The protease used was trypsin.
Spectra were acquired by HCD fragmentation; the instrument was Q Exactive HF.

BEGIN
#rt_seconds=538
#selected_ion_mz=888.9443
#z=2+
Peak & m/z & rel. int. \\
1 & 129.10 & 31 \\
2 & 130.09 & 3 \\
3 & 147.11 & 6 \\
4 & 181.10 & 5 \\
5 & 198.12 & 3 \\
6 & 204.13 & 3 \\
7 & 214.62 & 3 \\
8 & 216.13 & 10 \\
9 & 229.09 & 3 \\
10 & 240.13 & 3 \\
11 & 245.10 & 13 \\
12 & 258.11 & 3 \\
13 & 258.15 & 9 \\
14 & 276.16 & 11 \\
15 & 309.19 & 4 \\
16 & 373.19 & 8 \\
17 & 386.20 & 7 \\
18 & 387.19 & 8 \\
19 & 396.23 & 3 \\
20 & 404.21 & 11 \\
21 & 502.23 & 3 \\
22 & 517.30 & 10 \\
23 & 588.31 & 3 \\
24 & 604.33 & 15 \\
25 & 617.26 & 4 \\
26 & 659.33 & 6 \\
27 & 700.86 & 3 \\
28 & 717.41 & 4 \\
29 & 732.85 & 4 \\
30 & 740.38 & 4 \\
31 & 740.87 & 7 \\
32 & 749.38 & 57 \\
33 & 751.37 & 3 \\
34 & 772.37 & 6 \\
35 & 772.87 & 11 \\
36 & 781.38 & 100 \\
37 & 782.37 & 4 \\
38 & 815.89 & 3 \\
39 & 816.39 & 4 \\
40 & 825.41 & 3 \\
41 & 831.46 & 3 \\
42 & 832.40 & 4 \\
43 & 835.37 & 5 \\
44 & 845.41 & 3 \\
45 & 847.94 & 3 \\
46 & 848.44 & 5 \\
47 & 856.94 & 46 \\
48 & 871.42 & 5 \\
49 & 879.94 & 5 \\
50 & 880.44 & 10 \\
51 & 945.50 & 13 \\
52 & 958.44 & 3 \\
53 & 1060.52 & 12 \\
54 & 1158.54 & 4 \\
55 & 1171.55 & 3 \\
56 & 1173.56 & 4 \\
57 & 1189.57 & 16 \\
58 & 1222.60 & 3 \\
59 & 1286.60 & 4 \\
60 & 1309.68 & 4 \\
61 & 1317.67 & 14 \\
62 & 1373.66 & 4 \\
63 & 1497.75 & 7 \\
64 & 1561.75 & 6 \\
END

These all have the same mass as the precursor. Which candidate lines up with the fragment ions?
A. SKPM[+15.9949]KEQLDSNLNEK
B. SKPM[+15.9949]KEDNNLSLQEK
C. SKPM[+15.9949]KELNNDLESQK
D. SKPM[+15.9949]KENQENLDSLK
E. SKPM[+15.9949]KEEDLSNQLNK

Choice B, SKPM[+15.9949]KEDNNLSLQEK.

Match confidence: very strong, 99%
Fragment annotation: y1+ at 147.11 | y2+ at 276.16 | y3+ at 404.21 | y4+ at 517.30 | y5+ at 604.33 | y6+ at 717.41 | y7+ at 831.46 | y8+ at 945.50 | y9+ at 1060.52 | y10+ at 1189.57 | y11+ at 1317.67 | y11++ at 659.33 | y12++ at 732.85 | y13+ at 1561.75 | y13++ at 781.38 | b2+ at 216.13 | b5+ at 588.31 | b7+ at 832.40 | b10+ at 1173.56 | b12+ at 1373.66 | b13++ at 751.37 | b14++ at 815.89 | y1-H2O+ at 129.10 | y1-NH3+ at 130.09 | y2-H2O+ at 258.15 | y3-H2O+ at 386.20 | y3-NH3+ at 387.19 | y10-H2O+ at 1171.55 | y12-CH4SO++ at 700.86 | y13-CH4SO+ at 1497.75 | y13-CH4SO++ at 749.38 | y13-H2O++ at 772.37 | y13-NH3++ at 772.87 | b2-H2O+ at 198.12 | b4-CH4SO+ at 396.23 | b12-CH4SO+ at 1309.68 | prec-CH4SO++ at 856.94 | prec-H2O++ at 879.94 | prec-NH3++ at 880.44 | int. NN at 229.09 | int. PM[+15.9949] at 245.10 | int. QE at 258.11 | int. KPM[+15.9949] at 373.19 | int. PM[+15.9949]KE at 502.23 | int. PM[+15.9949]KED at 617.26 | b14++ isotope at 816.39